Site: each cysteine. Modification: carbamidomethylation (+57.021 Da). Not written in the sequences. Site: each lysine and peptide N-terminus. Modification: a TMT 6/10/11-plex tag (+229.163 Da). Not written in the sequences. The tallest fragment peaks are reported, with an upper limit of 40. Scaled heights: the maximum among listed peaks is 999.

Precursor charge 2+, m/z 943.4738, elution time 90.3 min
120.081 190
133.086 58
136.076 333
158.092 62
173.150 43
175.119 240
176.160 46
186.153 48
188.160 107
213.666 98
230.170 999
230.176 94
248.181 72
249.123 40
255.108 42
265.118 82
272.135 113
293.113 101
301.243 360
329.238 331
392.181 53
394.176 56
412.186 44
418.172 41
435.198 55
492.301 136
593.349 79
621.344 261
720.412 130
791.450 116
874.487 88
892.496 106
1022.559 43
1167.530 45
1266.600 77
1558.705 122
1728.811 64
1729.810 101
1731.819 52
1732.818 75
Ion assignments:
* 175.119 = y1 +R
* 329.238 = b1 +V
* 492.301 = b2 +Y
* 621.344 = b3 +E
* 720.412 = b4 +V
* 791.450 = b5 +A
* 892.496 = b6 +T
* 158.092 = y1-17
* 272.135 = y2-17
* 435.198 = y3-17
* 874.487 = b6-18
* 301.243 = a1
* 593.349 = a3
* 249.123 = int TF
* 265.118 = int YT
* 293.113 = int YE
* 392.181 = int YEV
* 394.176 = int TFY-18
* 412.186 = int TFY
* 120.081 = Imm-F
* 136.076 = Imm-Y
* 230.170 = intact tag
Top candidate: VYEVATFYTMYNR (almost certain, 99%)
Modified residues: only the fixed ones; Formula: C85[13C]4H129N18[15N]O24S; Monoisotopic mass: 1884.9283 Da; Bonds covered: 7 of 12; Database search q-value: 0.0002; From protein: NADH dehydrogenase [ubiquinone] flavoprotein 2, mitochondrial (Ndufv2, Q9D6J6); Location: 111-123

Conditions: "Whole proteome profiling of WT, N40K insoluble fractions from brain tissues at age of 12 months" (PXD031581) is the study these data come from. The origin of the sample is Mus musculus. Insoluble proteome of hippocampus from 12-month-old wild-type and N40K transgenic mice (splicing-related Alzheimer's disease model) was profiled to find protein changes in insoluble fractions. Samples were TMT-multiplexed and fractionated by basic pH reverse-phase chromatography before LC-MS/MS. Sample details: run type: fraction series; material: hippocampus; time: 12 months of age; extract: RIPA-insoluble fraction (8 M urea, 2% SDS); tmt mix: wild type and N40K transgenic; fraction: 28. The digestion used trypsin. Spectra were acquired by HCD fragmentation; the instrument was Q Exactive HF.